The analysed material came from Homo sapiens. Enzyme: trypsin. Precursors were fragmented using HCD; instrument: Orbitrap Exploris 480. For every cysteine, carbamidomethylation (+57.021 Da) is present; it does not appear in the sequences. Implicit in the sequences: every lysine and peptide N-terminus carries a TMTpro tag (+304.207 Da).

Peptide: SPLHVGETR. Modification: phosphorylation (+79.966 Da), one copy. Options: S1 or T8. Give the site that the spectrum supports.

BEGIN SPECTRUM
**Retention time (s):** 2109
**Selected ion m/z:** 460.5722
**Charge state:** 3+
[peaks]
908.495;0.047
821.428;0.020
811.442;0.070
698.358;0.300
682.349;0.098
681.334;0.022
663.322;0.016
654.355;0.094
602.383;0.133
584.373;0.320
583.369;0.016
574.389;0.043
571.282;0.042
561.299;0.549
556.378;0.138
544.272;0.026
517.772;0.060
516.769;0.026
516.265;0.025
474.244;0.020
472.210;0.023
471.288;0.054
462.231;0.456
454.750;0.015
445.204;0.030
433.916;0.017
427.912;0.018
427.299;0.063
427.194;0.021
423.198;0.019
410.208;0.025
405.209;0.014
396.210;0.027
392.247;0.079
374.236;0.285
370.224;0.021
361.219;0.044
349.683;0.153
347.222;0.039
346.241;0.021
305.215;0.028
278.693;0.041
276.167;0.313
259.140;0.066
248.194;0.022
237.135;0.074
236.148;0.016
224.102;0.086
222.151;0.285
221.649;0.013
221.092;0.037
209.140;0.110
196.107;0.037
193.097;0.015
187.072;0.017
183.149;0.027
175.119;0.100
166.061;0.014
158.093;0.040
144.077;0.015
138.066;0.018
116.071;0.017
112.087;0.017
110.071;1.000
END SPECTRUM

On the basis of y2 at 276.167, y4 at 462.231 and y5 at 561.299, the site that fits is S1, not T8. The modification is assigned to S1: S[+79.9663]PLHVGETR.

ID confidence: firm
Annotation: immonium H (110.07) | immonium R-NH3 (112.09) | y1-NH3 (158.09) | y1 (175.12) | int. GE (187.07) | int. HV-CO (209.14) | int. HV (237.14) | y2-NH3 (259.14) | y2 (276.17) | whole tag (305.22) | y6++ (349.68) | b4-H3PO4++ (361.22) | y3 (405.21) | b4++ (410.21) | int. HVGE (423.20) | p-H3PO4+++ (427.91) | y4-NH3 (445.20) | y8++ (454.75) | y4 (462.23) | b2-H3PO4 (471.29) | b1 (472.21) | y5-NH3 (544.27) | y5 (561.30) | b3-H3PO4 (584.37) | a3 (654.36) | y6-NH3 (681.33) | b3 (682.35) | y6 (698.36) | y7 (811.44) | y8 (908.50)